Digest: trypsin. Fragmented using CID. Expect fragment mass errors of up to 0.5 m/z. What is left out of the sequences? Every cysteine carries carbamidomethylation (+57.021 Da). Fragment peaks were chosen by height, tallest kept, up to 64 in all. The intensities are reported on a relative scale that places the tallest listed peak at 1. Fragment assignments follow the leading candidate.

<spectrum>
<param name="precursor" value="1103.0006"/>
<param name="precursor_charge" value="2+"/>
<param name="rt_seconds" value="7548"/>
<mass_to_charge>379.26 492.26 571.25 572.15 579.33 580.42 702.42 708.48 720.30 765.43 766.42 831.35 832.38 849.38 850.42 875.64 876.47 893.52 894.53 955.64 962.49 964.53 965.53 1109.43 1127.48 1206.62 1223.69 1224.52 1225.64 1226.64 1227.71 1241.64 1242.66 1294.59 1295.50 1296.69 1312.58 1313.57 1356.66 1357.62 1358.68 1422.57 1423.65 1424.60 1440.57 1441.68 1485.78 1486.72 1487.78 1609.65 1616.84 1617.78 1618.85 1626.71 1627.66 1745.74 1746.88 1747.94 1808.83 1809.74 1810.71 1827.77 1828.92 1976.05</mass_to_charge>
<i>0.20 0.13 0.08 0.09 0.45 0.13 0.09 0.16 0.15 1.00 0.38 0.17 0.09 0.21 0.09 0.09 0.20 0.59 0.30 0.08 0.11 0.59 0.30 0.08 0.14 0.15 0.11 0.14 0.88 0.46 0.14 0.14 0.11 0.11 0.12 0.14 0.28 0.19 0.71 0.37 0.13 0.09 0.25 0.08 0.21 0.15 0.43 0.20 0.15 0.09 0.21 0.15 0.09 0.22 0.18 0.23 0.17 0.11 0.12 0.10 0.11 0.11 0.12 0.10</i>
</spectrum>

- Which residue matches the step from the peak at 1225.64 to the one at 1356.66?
  The difference is 131.02, which corresponds to methionine (M), residue mass 131.04.

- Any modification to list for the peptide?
  Modifications to report: none.

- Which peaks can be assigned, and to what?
  y3 = 379.26, y4 = 492.26, y5 = 579.33, y6 = 708.48, y7 = 765.43, y8 = 893.52, y9 = 964.53, y11 = 1225.64, y12 = 1356.66, y13 = 1485.78, y14 = 1616.84, y15 = 1745.74, b7 = 720.30, b8 = 849.38, b10 = 1127.48, b11 = 1241.64, b12 = 1312.58, b13 = 1440.57, b15 = 1626.71, y8-NH3 = 876.47, b6-H2O = 571.25, b7-H2O = 702.42, b8-H2O = 831.35, b9-H2O = 962.49, b10-H2O = 1109.43, b11-NH3 = 1224.52, b12-H2O = 1294.59, b12-NH3 = 1295.50, b13-H2O = 1422.57, b13-NH3 = 1423.65, b15-NH3 = 1609.65, b17-H2O = 1808.83, y5 isotope = 580.42, y7 isotope = 766.42, b8-H2O isotope = 832.38, b8 isotope = 850.42, y8 isotope = 894.53, y9 isotope = 965.53, y11 isotope = 1226.64, b11 isotope = 1242.66, b12 isotope = 1313.57, y12 isotope = 1357.62, b13-NH3 isotope = 1424.60, b13 isotope = 1441.68, y13 isotope = 1486.72, y14 isotope = 1617.78, b15 isotope = 1627.66, y15 isotope = 1746.88, b17-H2O isotope = 1809.74

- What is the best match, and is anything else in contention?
  SGDTVEMEMFNAKGESIFGR, very strong

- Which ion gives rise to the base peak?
  The peak at m/z 765.43 is the ion y7, which here means the last 7 residues (GESIFGR), charge 1+.